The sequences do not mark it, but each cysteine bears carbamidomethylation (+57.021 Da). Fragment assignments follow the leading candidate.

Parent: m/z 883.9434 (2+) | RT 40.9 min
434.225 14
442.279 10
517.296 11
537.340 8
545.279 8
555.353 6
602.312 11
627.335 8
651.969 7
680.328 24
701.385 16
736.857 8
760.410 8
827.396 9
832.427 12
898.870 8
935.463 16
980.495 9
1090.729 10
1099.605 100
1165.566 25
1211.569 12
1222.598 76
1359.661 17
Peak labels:
y4 434.225
y7 701.385
y8 832.427
y10 1165.566
y11 1222.598
y12 1359.661
y12++ 680.328
y14++ 827.396
b4 545.279
b5 602.312
b7 935.463
y6-NH3 627.335
a4 517.296
Candidate: IFFHGWFMGPLTEGK
How sure: 0.99
Chemical formula: C87H119N19O19S
Calculated mass: 1765.8650 Da
Error: +4.1 ppm
Backbone bonds with an ion: 7 of 14
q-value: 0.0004
Residues the ladder does not order: W6-F7, G9-L11, T12-K15

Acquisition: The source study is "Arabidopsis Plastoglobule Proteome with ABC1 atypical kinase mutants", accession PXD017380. The sample originates from Arabidopsis thaliana. Recorded for this sample: strain: Col-0; time: 2.5 weeks growth; medium: soil, 16 hour photoperiod. Digested with trypsin. MS used: Q Exactive.